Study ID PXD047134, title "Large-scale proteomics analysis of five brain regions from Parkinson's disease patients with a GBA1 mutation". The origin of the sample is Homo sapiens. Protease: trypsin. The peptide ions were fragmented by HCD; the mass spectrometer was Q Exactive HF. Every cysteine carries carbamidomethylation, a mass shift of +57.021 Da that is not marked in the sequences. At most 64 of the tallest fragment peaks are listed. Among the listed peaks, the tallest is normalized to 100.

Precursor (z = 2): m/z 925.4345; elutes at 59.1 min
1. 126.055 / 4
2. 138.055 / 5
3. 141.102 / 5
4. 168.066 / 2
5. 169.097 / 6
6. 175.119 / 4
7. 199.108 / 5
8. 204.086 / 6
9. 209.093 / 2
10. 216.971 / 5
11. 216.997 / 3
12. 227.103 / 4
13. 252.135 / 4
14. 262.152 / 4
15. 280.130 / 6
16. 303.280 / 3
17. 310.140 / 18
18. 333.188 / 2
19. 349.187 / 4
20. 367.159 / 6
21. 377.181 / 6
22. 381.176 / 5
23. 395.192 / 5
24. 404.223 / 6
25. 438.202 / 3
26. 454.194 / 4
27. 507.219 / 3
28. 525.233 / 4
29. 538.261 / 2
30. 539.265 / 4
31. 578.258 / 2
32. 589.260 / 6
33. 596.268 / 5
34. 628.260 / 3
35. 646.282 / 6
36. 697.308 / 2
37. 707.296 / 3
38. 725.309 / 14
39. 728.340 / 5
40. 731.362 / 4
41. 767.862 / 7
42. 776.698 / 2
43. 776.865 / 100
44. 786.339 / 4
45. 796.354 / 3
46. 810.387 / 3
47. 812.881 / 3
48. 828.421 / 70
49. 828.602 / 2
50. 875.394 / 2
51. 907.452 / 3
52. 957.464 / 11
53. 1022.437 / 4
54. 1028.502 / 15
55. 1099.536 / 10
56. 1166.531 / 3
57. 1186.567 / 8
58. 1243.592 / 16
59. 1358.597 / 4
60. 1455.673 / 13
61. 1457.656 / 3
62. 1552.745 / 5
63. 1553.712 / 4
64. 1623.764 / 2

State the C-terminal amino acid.
Arginine, i.e. R.

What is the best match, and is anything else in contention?
EPAPPN[+0.9840]GSAAEPPTEAASR [0.99]

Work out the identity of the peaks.
- y1, 175.119
- y2, 262.152
- y3, 333.188
- y4, 404.223
- y7, 731.362
- y8, 828.421
- y9, 957.464
- y10, 1028.502
- y11, 1099.536
- y12, 1186.567
- y13, 1243.592
- y15, 1455.673
- y15²⁺, 728.340
- y16²⁺, 776.865
- y17, 1623.764
- b2, 227.103
- b4, 395.192
- b11, 1022.437
- y16-H2O²⁺, 767.862
- b2-H2O, 209.093
- b3-H2O, 280.130
- b4-H2O, 377.181
- b6-H2O, 589.260
- b7-H2O, 646.282
- b10-H2O, 875.394
- a2, 199.108
- int(PA-CO), 141.102
- int(PA), 169.097
- int(PPN[+0.9840]), 310.140
- int(PPN[+0.9840]G), 367.159
- int(APPN[+0.9840]), 381.176
- int(PPN[+0.9840]GS), 454.194
- int(PPN[+0.9840]GSA), 525.233